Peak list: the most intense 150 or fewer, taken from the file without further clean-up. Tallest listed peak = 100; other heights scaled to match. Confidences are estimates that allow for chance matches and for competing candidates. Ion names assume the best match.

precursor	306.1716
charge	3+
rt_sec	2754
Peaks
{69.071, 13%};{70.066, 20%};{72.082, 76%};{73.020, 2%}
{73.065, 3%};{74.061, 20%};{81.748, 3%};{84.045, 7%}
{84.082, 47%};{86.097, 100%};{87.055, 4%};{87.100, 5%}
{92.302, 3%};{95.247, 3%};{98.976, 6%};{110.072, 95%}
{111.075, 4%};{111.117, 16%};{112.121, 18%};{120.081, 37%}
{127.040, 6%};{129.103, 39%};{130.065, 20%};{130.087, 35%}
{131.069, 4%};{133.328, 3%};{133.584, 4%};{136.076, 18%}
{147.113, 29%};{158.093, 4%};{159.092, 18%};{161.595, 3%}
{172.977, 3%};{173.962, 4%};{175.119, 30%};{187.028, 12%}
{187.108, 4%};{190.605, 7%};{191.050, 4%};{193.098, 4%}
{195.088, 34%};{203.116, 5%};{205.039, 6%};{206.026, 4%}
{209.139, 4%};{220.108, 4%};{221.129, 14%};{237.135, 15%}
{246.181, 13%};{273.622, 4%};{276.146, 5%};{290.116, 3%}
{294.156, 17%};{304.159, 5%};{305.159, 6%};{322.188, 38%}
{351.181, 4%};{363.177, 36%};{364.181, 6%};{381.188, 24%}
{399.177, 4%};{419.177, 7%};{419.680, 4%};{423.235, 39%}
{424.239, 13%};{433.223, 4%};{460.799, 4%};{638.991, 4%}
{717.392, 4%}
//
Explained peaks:
175.119 → y1 +R
322.188 → y2 +F
161.595 → y2 2+
423.235 → y3 +T
195.088 → b2 +HG
294.156 → b3 +V
381.188 → b4 +S
158.093 → y1-NH3
203.116 → y3-H2O 2+
276.146 → b3-H2O
363.177 → b4-H2O
187.108 → internal-VS
72.082 → imm(V)
74.061 → imm(T)
86.097 → imm(L/I)
110.072 → imm(H)
120.081 → imm(F)
87.100 → imm(L/I) iso1
111.075 → imm(H) iso1
364.181 → b4-H2O iso1
424.239 → y3 iso1
Call: HGVSLTFR
Conf.: 0.99
Modifications: none; Theoretical neutral mass: 915.4926 Da; Precursor mass error: +0.3 ppm; Explained intensity: 56%; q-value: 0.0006; Order taken from the database: H1-G2

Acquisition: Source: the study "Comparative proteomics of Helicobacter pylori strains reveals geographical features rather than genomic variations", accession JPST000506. Sample conditions: organism: Helicobacter pylori. The digestion used trypsin.